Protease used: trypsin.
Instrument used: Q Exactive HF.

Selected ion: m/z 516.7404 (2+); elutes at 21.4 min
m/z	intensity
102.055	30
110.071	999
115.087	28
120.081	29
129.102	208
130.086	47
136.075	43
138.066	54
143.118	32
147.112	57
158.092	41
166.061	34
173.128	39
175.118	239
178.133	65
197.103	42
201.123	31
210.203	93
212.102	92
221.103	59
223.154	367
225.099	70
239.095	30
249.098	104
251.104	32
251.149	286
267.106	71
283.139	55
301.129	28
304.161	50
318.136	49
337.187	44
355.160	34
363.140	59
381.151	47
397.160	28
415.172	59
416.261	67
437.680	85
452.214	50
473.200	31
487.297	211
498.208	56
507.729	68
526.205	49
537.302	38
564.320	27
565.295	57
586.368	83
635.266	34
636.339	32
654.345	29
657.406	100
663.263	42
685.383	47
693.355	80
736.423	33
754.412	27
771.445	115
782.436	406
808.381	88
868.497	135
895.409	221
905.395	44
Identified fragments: 175.118 y1 +R; 304.161 y2 +E; 693.355 y5 +EFI; 808.381 y6 +D; 895.409 y7 +S; 225.099 b2 +HS; 158.092 y1-NH3; 197.103 a2; 507.729 p-H2O++; 102.055 immonium E; 110.071 immonium H; 120.081 immonium F
Likeliest peptide: HSDEFIER
ID confidence: firm, 99%
PTMs: none
Formula: C44H65N13O16
Monoisotopic mass: 1031.4672 Da
Cleavages seen: 5 of 7
Precursor neutral mass: 1031.466 Da
Residues whose order the peaks leave open: E4-I6
Likely also present: EHNYHPNAVAAGLR, charge 3, m/z 516.93; its peaks: 267.106 b2; 381.151 b3; 416.261 y4; 487.297 y5; 586.368 y6; 657.406 y7; 771.445 y8; 868.497 y9